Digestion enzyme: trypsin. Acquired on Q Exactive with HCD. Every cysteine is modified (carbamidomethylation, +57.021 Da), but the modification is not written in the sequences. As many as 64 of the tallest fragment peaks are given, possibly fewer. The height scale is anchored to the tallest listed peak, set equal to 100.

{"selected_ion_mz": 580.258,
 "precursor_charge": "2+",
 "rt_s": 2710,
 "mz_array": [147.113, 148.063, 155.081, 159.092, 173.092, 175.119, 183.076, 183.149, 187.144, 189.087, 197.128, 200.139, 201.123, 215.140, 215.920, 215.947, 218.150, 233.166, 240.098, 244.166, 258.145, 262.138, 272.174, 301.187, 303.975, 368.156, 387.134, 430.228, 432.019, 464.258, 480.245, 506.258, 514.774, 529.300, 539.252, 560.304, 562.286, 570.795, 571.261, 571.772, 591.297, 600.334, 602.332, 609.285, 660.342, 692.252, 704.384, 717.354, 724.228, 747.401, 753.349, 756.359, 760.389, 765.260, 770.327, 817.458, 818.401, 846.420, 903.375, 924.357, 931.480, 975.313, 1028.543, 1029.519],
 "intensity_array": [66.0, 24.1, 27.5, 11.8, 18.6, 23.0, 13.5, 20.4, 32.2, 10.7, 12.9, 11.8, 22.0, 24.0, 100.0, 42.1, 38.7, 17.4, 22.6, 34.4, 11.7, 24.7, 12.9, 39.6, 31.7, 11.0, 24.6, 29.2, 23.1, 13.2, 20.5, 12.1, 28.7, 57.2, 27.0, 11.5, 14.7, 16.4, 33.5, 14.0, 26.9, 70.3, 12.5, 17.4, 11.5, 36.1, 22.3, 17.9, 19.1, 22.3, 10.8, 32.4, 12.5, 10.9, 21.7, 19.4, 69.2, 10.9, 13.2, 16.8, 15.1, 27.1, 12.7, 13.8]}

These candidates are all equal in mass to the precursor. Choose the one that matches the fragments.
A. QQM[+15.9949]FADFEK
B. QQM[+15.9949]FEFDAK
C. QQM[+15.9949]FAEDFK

Option B.

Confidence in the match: 99%
Ion assignments: 147.113 y1; 200.139 y2-H2O; 201.123 y2-NH3; 218.150 y2; 240.098 b2-NH3; 387.134 b3-NH3; 480.245 y4; 571.261 p-H2O^2+; 609.285 y5; 756.359 y6; 903.375 y7; 924.357 b7-H2O